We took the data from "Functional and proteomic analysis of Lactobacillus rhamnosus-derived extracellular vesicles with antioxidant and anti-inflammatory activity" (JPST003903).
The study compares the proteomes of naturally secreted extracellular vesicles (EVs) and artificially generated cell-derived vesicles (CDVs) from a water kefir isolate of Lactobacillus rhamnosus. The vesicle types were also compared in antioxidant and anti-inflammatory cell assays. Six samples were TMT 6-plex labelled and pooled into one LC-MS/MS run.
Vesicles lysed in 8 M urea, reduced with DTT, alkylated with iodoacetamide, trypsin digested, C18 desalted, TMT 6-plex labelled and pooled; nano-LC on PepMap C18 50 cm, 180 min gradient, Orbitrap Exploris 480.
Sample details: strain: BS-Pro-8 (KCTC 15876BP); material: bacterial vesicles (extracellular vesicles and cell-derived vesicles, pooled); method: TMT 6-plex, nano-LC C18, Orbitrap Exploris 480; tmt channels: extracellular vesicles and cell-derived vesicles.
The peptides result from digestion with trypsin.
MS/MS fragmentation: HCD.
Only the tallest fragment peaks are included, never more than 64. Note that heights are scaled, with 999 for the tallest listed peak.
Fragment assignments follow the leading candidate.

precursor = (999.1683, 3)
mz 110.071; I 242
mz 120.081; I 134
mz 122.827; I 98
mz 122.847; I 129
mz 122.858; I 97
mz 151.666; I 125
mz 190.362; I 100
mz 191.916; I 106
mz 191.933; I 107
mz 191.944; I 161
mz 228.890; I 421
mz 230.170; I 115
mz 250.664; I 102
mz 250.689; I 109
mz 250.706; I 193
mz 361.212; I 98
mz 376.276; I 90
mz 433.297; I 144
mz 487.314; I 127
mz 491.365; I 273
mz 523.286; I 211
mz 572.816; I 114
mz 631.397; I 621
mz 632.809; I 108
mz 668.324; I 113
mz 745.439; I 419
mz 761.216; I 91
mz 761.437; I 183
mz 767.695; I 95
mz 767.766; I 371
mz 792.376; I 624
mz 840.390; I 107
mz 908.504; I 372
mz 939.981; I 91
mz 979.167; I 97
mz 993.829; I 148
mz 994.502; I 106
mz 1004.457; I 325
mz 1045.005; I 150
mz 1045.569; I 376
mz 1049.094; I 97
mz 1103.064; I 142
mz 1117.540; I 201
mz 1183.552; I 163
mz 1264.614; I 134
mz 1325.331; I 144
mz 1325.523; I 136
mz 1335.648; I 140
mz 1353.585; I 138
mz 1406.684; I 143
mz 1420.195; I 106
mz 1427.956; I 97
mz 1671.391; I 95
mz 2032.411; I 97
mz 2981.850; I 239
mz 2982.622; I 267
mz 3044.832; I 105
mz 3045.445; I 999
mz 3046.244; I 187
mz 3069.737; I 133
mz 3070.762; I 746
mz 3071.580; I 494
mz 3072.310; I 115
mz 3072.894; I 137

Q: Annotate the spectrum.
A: y1 (376.28), y2 (433.30), y4 (631.40), y5 (745.44), y6 (908.50), y7 (1045.57), y7++ (523.29), y8++ (572.82), y16++ (939.98), b1 (361.21), b5 (792.38), b7 (1004.46), b8 (1117.54), b9 (1264.61), b10 (1335.65), b11 (1406.68), imm(H) (110.07), imm(F) (120.08), whole tag (230.17)

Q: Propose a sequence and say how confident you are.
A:
#1 (tmt)-MQTSDPDIFAAGDTATVHYNPTGK(tmt) | 99%

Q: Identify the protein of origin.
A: FAD-dependent oxidoreductase (BWR10_01560, A0AAX0K576), residues 267 to 290 (shared; other genes: 2).

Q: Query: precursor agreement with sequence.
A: The theoretical value, m/z 999.1672, yields a relative error of +1.1 ppm.

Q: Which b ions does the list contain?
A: b1, b5, b7, b8, b9, b10 and b11.